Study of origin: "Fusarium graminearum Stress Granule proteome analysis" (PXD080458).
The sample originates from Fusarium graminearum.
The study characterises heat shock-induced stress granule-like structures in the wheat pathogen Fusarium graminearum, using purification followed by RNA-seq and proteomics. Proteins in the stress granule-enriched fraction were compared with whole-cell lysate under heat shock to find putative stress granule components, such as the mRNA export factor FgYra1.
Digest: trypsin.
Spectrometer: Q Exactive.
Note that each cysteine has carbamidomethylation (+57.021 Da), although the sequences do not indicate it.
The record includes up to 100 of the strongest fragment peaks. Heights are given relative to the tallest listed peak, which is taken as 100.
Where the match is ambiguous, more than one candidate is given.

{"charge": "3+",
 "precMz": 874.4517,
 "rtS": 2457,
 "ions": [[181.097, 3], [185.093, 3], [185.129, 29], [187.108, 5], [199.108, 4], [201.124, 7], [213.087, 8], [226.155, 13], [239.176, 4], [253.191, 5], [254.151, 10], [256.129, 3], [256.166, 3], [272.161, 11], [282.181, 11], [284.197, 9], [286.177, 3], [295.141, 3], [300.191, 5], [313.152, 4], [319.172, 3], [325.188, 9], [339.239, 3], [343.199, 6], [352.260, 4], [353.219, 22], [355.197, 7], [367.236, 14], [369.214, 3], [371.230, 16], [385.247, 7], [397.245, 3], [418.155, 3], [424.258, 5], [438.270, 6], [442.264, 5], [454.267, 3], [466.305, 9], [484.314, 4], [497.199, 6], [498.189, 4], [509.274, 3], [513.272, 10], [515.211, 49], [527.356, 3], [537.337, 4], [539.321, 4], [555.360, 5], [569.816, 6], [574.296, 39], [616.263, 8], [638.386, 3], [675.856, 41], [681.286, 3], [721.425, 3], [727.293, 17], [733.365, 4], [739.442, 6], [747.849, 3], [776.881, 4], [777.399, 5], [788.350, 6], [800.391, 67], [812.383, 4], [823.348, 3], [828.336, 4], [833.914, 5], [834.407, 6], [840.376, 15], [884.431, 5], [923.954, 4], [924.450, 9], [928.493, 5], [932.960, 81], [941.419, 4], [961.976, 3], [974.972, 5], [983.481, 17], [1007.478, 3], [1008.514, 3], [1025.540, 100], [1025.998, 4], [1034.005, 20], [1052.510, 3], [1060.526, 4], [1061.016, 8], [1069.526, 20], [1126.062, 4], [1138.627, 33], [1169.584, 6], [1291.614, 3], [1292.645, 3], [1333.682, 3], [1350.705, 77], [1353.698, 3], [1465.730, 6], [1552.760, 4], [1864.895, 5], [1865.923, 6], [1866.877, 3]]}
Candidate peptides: {"ALVSLATTPTNSDPDIPKPEPSASGR": "high, 99%"}
Modifications: none | Calculated mass: 2620.3344 Da | Mass error: -0.4 ppm | Cleavages seen: 18 of 25 | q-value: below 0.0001 | Source protein: CobW/HypB/UreG nucleotide-binding domain-containing protein (FUG_LOCUS89411, A0A2H3HSX5) | Taxon: Gibberella zeae | Measured neutral mass: 2620.333 Da | Order not fixed by the main ion series: A1-L2, P14-D15, P19-E20, P21-A23, S24-R26
Fragment annotation: 181.097 = internal TP-H2O; 185.093 = internal PS; 185.129 = b2; 187.108 = internal VS; 199.108 = internal TP; 201.124 = internal SL; 213.087 = internal DP; 226.155 = internal PK; 254.151 = internal SLA-H2O; 256.129 = internal PSA; 272.161 = internal SLA; 282.181 = internal LVS-H2O; 284.197 = b3; 286.177 = internal LAT; 295.141 = internal PTN-H2O; 300.191 = internal LVS; 313.152 = internal PTN; 319.172 = y3; 339.239 = internal IPK; 353.219 = b4-H2O; 355.197 = internal KPE; 371.230 = b4; 418.155 = internal TNSD; 454.267 = internal DIPK; 466.305 = b5-H2O; 484.314 = b5; 513.272 = y10++; 515.211 = internal PTNSD; 537.337 = b6-H2O; 569.816 = y11++; 574.296 = y6; 638.386 = b7-H2O; 675.856 = y13++; 733.365 = y14++; 739.442 = b8-H2O; 776.881 = y15++; 800.391 = y8; 833.914 = y16++; 884.431 = y17++; 923.954 = y18-H2O++; 924.450 = y18-NH3++; 928.493 = y9; 932.960 = y18++; 974.972 = y19-NH3++; 983.481 = y19++; 1008.514 = y10-NH3; 1025.540 = y10; 1034.005 = y20++; 1060.526 = y21-H2O++; 1061.016 = y21-NH3++; 1069.526 = y21++; 1126.062 = y22++; 1138.627 = y11; 1169.584 = y23++; 1333.682 = y13-NH3; 1350.705 = y13; 1465.730 = y14; 1552.760 = y15; 1864.895 = y18